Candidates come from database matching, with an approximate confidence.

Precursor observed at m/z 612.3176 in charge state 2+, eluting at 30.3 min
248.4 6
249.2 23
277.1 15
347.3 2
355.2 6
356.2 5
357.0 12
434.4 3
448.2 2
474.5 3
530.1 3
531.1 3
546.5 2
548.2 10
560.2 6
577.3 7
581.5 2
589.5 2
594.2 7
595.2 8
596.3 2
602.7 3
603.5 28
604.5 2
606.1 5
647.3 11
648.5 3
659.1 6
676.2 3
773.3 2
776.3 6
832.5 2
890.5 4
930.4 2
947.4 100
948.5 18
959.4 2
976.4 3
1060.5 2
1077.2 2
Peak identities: 347.3 = y3 +VTK, 548.2 = y5 +NS, 647.3 = y6 +V, 776.3 = y7 +E, 890.5 = y8 +N, 947.4 = y9 +G, 277.1 = b2 +YI, 448.2 = b4 +GN, 577.3 = b5 +E, 676.2 = b6 +V, 976.4 = b9 +NSV, 930.4 = y9-NH3, 560.2 = b5-NH3, 773.3 = b7-NH3, 959.4 = b9-NH3, 249.2 = a2, 603.5 = precursor-H2O(2+), 648.5 = y6 isotope, 948.5 = y9 isotope
Suggested sequence: YIGNEVNSVTK - almost certain, 99%
Calculated monoisotopic mass: 1222.6194 Da
Precursor error: +1.0 ppm
Matched intensity: 74%
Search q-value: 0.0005
Organism: Butyrivibrio fibrisolvens
Observed mass: 1222.621 Da
Residues the ladder does not order: Y1-I2, N7-S8, T10-K11

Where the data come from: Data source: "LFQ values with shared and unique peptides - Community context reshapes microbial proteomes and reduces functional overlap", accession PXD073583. Synthetic consortia of gut-derived bacteria were grown as single cultures, pairwise cultures and four-member communities in YCFA medium with wheat straw fiber or fructose as the carbon source. Proteomes of cell pellets and supernatants were profiled to test how community partners, versus carbon source, shape each species' protein abundance and functional overlap. Conditions of this sample: medium: YCFA medium. Digest: trypsin. Fragmentation technique: CID. Low-resolution MS/MS; allow 0.5 m/z on fragment masses.